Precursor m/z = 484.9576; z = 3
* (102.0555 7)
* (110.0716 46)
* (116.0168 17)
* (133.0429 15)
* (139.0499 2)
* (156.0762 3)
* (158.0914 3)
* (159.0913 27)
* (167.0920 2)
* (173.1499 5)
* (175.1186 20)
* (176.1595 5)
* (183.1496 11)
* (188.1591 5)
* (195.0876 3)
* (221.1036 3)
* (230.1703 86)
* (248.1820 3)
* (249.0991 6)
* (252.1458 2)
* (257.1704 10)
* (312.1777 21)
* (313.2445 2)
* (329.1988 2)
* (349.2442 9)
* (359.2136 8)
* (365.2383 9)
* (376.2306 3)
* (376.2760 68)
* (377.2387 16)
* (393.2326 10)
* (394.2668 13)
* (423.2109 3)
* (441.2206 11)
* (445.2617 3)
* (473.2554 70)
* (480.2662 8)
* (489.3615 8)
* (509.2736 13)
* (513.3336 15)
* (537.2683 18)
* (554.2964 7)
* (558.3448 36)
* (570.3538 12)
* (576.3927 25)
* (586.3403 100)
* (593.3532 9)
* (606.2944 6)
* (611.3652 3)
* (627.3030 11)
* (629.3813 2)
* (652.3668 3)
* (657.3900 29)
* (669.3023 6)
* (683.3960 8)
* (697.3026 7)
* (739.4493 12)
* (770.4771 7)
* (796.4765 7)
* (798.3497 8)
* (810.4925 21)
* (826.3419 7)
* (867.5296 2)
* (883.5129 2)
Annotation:
y1: 376.2760
y2: 513.3336
y2(2+): 257.1704
y3: 570.3538
y4: 657.3900
y4(2+): 329.1988
y5: 770.4771
y6: 867.5296
b1: 359.2136
b2: 473.2554
b3: 586.3403
b4: 683.3960
b5: 796.4765
b6: 883.5129
a2: 445.2617
a3: 558.3448
internal GH-CO: 167.0920
internal GH: 195.0876
E immonium: 102.0555
H immonium: 110.0716
cleaved tag: 230.1703
First choice: [+229.1629]-ENLPISGHK[+229.1629]
Posterior probability: 99%
Modifications: a TMT 6/10/11-plex tag on the N-terminus and a TMT 6/10/11-plex tag on K9
Monoisotopic mass: 1451.8502 Da
Explained intensity: 57%
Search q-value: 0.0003
Protein match: Filaggrin (FLG, P20930)
Neutral mass: 1451.851 Da
Residues whose order the peaks leave open: none

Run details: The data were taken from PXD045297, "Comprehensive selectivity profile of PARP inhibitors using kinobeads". The sample originates from Homo sapiens. The digestion used trypsin.